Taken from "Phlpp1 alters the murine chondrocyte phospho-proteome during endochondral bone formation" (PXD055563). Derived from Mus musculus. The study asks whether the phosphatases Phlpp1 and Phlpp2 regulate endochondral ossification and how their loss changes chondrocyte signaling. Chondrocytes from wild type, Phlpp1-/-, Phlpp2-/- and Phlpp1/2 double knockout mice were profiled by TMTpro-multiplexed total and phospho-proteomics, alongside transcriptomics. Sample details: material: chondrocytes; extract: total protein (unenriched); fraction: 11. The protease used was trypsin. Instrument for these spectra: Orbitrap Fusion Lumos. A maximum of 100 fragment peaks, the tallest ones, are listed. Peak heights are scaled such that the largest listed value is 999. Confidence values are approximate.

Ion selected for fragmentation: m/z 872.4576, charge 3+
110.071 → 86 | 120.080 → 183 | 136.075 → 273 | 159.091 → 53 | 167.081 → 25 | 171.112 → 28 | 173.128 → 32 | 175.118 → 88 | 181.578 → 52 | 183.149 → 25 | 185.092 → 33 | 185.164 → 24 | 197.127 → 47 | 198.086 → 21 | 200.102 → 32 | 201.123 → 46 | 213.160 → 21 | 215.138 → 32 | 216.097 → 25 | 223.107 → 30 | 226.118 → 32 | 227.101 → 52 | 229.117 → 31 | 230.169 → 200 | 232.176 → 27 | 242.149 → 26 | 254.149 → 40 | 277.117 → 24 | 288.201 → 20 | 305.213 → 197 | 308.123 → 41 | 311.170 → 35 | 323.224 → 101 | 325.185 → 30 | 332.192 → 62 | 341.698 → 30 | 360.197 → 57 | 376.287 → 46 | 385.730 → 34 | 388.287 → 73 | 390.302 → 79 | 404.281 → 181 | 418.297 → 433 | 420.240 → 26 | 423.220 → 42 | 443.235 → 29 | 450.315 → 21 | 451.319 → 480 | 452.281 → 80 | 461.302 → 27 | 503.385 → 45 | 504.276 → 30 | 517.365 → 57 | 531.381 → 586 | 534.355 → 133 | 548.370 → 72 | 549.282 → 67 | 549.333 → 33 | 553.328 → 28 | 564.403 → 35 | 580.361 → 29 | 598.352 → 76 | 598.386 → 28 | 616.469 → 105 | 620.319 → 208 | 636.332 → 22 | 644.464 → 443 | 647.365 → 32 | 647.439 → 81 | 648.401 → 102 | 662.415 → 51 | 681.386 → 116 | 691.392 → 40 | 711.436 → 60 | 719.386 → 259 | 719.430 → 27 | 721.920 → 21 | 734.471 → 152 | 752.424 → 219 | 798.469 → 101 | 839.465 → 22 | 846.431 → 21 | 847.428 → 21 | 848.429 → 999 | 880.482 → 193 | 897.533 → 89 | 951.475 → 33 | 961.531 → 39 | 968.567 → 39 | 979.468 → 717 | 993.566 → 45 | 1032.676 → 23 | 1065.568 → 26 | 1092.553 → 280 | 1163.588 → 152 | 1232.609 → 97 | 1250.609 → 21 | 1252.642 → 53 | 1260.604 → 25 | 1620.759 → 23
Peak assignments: 451.319 -> y1 | 598.352 -> y2 | 711.436 -> y3 | 798.469 -> y4 | 961.531 -> y5 | 549.282 -> b2 | 620.319 -> b3 | 719.386 -> b4 | 848.429 -> b5 | 979.468 -> b6 | 1092.553 -> b7 | 1163.588 -> b8 | 534.355 -> y2-CH4SO | 647.439 -> y3-CH4SO | 734.471 -> y4-CH4SO | 897.533 -> y5-CH4SO | 968.567 -> y6-CH4SO | 1232.609 -> b9-H2O | 691.392 -> a4 | 951.475 -> a6 | 242.149 -> internal GLA | 308.123 -> internal SYG | 136.075 -> Imm-Y | 305.213 -> cleaved tag
Best candidate: [+304.2071]-EDAVEMLASYGLAYSLM[+15.9949]K[+304.2071] (prob. 98%)
Molecular formula: C104[13C]14H189N21[15N]4O36S2; Precursor mass error: -0.4 ppm; Share of listed intensity explained: 47%; Bond coverage: 12 of 17; Neutral mass: 2614.351 Da; Residues the ladder does not order: E1-D2, S9-A13